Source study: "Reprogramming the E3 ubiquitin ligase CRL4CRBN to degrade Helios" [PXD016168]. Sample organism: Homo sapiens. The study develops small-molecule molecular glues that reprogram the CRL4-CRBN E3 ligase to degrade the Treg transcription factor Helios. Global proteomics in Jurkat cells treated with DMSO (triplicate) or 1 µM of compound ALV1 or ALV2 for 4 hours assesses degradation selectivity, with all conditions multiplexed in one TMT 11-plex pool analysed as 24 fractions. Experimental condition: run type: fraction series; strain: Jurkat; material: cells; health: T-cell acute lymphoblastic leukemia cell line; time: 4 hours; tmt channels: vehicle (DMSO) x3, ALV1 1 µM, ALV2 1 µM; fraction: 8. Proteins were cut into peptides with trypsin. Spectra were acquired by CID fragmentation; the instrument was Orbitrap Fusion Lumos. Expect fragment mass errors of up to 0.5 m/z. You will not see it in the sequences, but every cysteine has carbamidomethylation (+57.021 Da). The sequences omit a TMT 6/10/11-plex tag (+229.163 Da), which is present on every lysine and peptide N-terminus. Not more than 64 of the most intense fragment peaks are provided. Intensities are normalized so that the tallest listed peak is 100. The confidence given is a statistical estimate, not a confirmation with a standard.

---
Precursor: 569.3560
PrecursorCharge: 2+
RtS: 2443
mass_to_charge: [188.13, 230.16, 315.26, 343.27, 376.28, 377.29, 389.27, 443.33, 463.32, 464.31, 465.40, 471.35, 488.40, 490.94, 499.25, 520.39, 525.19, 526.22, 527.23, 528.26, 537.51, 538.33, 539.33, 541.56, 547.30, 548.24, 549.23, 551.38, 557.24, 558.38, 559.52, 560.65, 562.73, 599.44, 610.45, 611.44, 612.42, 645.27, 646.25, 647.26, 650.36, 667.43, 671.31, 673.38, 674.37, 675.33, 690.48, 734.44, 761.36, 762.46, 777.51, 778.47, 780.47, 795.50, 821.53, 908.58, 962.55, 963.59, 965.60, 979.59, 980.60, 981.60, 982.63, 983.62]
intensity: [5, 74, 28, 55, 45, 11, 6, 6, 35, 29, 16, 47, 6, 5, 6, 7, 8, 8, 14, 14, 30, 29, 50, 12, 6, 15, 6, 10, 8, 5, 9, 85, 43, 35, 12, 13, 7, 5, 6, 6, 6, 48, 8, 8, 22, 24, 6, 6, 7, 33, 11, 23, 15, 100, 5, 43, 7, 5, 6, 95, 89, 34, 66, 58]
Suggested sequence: IAGGFSK
Estimated probability: 0.98
Mods: only the fixed ones | Elemental formula: C47[13C]8H90N10[15N]2O13 | Theoretical neutral mass: 1136.6959 Da | Precursor mass error: +1.3 ppm | Cleavages seen: 5 of 6 | Protein match: Isoform 3 of Replication protein A 32 kDa subunit (RPA2, P15927-3) | Observed mass: 1136.697 Da | Stretches of unproven order: A2-G3
Peak annotations:
ion	m/z
a1	315.26
b1	343.27
y1	376.28
y1+i	377.29
y6-H2O²⁺	389.27
a3	443.33
y2	463.32
b3	471.35
precursor-H2O²⁺	560.65
y3	610.45
y4-NH3	650.36
y4	667.43
b5	675.33
a6	734.44
b6	762.46
y6-H2O	777.51
y6-NH3	778.47
y6	795.50